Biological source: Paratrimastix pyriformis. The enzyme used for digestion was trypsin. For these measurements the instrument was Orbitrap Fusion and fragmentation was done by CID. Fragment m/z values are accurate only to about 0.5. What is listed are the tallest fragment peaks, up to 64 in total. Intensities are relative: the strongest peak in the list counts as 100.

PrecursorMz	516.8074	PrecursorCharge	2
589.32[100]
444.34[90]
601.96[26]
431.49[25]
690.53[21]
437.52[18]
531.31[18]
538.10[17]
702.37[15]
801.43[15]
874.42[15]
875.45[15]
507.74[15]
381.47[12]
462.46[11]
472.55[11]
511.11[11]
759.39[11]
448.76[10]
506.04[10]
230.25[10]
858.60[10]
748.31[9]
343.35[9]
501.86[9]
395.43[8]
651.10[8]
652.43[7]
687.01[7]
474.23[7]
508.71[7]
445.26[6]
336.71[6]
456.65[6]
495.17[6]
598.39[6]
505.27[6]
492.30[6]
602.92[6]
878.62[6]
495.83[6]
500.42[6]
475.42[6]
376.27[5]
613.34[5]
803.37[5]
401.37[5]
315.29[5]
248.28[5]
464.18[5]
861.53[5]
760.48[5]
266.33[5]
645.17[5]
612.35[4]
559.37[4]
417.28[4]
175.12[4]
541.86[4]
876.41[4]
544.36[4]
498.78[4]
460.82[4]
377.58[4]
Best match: (tmt)-IMDIVGR (confidence 0.60) / (tmt)-IMDLVGR (confidence 0.40)
Mass alone cannot separate the I and L versions.
Peaks accounted for (top candidate): b3+ (589.32); y4+ (444.34); y6+ (690.53); b4+ (702.37); b5+ (801.43); prec-H2O++ (507.74); b6+ (858.60); b1+ (343.35); b2+ (474.23); y4+ isotope (445.26); a1+ (315.29); y5+ (559.37); y1+ (175.12)